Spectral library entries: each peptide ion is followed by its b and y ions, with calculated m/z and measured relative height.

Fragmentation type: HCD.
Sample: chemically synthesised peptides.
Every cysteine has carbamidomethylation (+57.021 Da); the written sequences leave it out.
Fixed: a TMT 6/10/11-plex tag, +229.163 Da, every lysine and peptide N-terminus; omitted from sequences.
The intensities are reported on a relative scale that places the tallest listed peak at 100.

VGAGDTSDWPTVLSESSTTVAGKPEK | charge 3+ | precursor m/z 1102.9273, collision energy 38
329.239: I = 16 "b1"
376.276: I = 23 "y1"
386.260: I = 9 "b2"
457.297: I = 9 "b3"
480.318: I = 3 "y4^2"
505.318: I = 2 "y2"
508.829: I = 7 "y5^2"
514.319: I = 5 "b4"
544.347: I = 7 "y6^2"
593.882: I = 4 "y7^2"
602.371: I = 65 "y3"
629.346: I = 32 "b5"
644.405: I = 6 "y8^2"
694.929: I = 4 "y9^2"
730.393: I = 8 "b6"
738.445: I = 4 "y10^2"
781.961: I = 7 "y11^2"
817.425: I = 7 "b7"
846.483: I = 3 "y12^2"
889.999: I = 4 "y13^2"
932.452: I = 100 "b8"
946.541: I = 3 "y14^2"
959.629: I = 6 "y4"
1016.650: I = 17 "y5"
1087.688: I = 22 "y6"
1095.125: I = 4 "y17^2"
1118.532: I = 44 "b9"
1186.756: I = 6 "y7"
1188.165: I = 1 "y18^2"
1215.584: I = 1 "b10"
1287.804: I = 6 "y8"
1316.632: I = 6 "b11"
1339.718: I = 2 "y21^2"
1353.205: I = 1 "b23^2"
1388.851: I = 3 "y9"
1415.700: I = 4 "b12"
1475.883: I = 3 "y10"
1528.785: I = 2 "b13"
1562.915: I = 2 "y11"
1691.958: I = 2 "y12"
1778.990: I = 2 "y13"
1892.074: I = 1 "y14"

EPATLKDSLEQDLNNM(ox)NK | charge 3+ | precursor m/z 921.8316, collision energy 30
359.213: I = 100 "b1"
376.276: I = 25 "y1"
456.266: I = 4 "b2"
490.319: I = 25 "y2"
527.303: I = 9 "b3"
549.850: I = 13 "b6^2"
607.363: I = 81 "b7^2"
628.350: I = 8 "b4"
637.354: I = 6 "y3"
650.879: I = 16 "b8^2"
707.421: I = 15 "b9^2"
741.434: I = 7 "b5"
751.397: I = 5 "y4"
771.943: I = 33 "b10^2"
835.972: I = 12 "b11^2"
865.440: I = 12 "y5"
893.485: I = 84 "b12^2"
950.027: I = 18 "b13^2"
978.524: I = 16 "y6"
1007.049: I = 16 "b14^2"
1064.070: I = 13 "b15^2"
1093.551: I = 6 "y7"
1203.141: I = 28 "y17^2"
1213.719: I = 11 "b7"
1221.609: I = 6 "y8"
1350.652: I = 8 "y9"
1413.835: I = 5 "b9"
1550.768: I = 8 "y11"

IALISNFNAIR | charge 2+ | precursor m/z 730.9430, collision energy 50
175.119: I = 85 "y1"
288.203: I = 10 "y2"
343.254: I = 83 "b1"
359.240: I = 10 "y3"
414.291: I = 100 "b2"
473.283: I = 4 "y4"
527.375: I = 73 "b3"
620.352: I = 4 "y5"
640.460: I = 18 "b4"
727.492: I = 11 "b5"
734.394: I = 2 "y6"
821.426: I = 3 "y7"
841.534: I = 10 "b6"
934.510: I = 2 "y8"
1047.595: I = 1 "y9"
1118.632: I = 3 "y10"

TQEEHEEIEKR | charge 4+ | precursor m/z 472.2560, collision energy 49
175.119: I = 100 "y1"
266.692: I = 53 "y2^2"
331.218: I = 79 "b1"
387.755: I = 21 "y4^2"
427.714: I = 18 "b5^2"
452.277: I = 16 "y5^2"
459.276: I = 85 "b2"
492.235: I = 10 "b6^2"
516.798: I = 41 "y6^2"
571.302: I = 7 "b10^3"
585.327: I = 13 "y7^2"
588.319: I = 82 "b3"
717.362: I = 62 "b4"

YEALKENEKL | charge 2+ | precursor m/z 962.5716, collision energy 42
393.234: I = 48 "b1"
489.360: I = 47 "y2"
522.276: I = 100 "b2"
532.331: I = 6 "b5^2"
593.313: I = 78 "b3"
609.877: I = 6 "y6^2"
618.402: I = 16 "y3"
653.874: I = 3 "b7^2"
666.419: I = 5 "y7^2"
701.937: I = 8 "y8^2"
706.397: I = 46 "b4"
718.395: I = 3 "b8^2"
732.445: I = 28 "y4"
861.488: I = 23 "y5"
897.024: I = 7 "b9^2"
1063.655: I = 31 "b5"
1192.698: I = 16 "b6"
1218.746: I = 14 "y6"
1306.741: I = 12 "b7"
1331.830: I = 5 "y7"
1402.867: I = 6 "y8"
1435.783: I = 14 "b8"
1531.910: I = 4 "y9"

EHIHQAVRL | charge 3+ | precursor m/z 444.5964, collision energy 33
132.102: I = 1 "y1"
248.639: I = 9 "b2^2"
288.203: I = 3 "y2"
305.182: I = 2 "b3^2"
359.213: I = 25 "b1"
362.217: I = 61 "y6^2"
373.711: I = 18 "b4^2"
387.271: I = 6 "y3"
418.759: I = 5 "y7^2"
437.740: I = 14 "b5^2"
458.309: I = 37 "y4"
487.288: I = 4 "y8^2"
496.272: I = 100 "b2"
522.793: I = 2 "b7^2"
586.367: I = 64 "y5"
609.356: I = 49 "b3"
723.426: I = 19 "y6"
746.415: I = 3 "b4"
836.510: I = 1 "y7"

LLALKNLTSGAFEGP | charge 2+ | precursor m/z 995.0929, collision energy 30
116.071: I = 4 "y1"
173.092: I = 7 "y2"
302.135: I = 2 "y3"
343.254: I = 11 "b1"
449.203: I = 3 "y4"
456.338: I = 7 "b2"
527.375: I = 8 "b3"
612.926: I = 9 "b7^2"
640.460: I = 4 "b4"
663.450: I = 11 "b8^2"
664.294: I = 2 "y7"
706.966: I = 10 "b9^2"
735.476: I = 15 "b10^2"
765.341: I = 2 "y8"
770.995: I = 46 "b11^2"
844.529: I = 44 "b12^2"
909.050: I = 100 "b13^2"
937.561: I = 50 "b14^2"
992.468: I = 1 "y10"
997.717: I = 5 "b5"
1111.760: I = 4 "b6"
1224.844: I = 4 "b7"
1325.892: I = 3 "b8"
1412.924: I = 2 "b9"
1462.810: I = 2 "y12"
1469.946: I = 2 "b10"
1533.847: I = 3 "y13"
1540.983: I = 4 "b11"
1646.932: I = 2 "y14"
1688.051: I = 1 "b12"